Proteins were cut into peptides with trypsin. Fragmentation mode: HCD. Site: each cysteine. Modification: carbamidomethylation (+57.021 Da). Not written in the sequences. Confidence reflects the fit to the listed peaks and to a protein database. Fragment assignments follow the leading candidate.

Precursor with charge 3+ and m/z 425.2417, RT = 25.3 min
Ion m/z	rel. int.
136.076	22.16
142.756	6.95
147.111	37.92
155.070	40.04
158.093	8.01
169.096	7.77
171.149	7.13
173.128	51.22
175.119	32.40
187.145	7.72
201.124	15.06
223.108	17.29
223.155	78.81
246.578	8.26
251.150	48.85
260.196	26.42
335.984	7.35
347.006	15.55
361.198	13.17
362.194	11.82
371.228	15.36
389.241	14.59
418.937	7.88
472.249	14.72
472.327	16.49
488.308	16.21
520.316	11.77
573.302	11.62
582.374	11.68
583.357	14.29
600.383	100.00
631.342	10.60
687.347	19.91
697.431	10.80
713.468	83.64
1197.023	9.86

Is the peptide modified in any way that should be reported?
No.

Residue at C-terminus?
Lysine, written K.

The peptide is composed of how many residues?
11 amino acid residues.

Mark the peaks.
{"147.111": "y1", "260.196": "y2", "389.241": "y3", "488.308": "y4", "472.249": "b4", "573.302": "b5", "687.347": "b6", "371.228": "y3-H2O"}

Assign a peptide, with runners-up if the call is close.
SRIDTNVVELK (almost certain)

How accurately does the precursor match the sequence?
Theoretical m/z = 425.2419, thus error = -0.4 ppm.